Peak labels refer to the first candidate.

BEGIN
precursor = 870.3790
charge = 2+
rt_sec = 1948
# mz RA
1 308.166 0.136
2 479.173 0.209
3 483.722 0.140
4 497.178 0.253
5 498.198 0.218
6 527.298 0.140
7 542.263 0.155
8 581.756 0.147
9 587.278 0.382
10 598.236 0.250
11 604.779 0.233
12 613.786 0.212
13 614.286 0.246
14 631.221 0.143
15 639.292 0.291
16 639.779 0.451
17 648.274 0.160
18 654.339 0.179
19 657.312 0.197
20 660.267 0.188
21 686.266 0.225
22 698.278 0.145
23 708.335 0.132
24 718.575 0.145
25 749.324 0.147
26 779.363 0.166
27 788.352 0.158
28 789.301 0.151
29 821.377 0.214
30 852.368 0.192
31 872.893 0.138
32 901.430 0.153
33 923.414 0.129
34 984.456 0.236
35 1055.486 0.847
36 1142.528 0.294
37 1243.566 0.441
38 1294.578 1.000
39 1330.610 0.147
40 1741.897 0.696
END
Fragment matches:
* 497.18 = y4
* 598.24 = y5
* 308.17 = b3
* 654.34 = b7
* 984.46 = b10
* 1055.49 = b11
* 1142.53 = b12
* 1243.57 = b13
* 1330.61 = b14
* 479.17 = y4-H2O
* 483.72 = b10-H2O^2
* 613.79 = b13-NH3^2
* 788.35 = b16-NH3^2
* 614.29 = b13-NH3^2 M+1
Potential peptides: {"HGLAFGADTNASTSFDE": "90%"}
PTMs: none
Error: -0.0 ppm
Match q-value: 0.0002
From protein: Peptidase, M16 family (CCNA_02721, A0A0H3CCX1)
Protein's organism: Caulobacter vibrioides
Specificity: one end was not made by the enzyme
Order not fixed by the main ion series: H1-L3, A4-A7, D8-N10, F15-E17

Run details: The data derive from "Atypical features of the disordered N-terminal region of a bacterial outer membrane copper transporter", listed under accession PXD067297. The biological source of the sample is Caulobacter vibrioides NA1000. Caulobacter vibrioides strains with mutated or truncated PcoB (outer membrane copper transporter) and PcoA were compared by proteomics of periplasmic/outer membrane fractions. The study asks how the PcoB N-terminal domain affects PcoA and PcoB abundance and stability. Experimental condition: strain: NA1000; medium: PYE. The proteins were cleaved with trypsin. Measured on timsTOF Pro.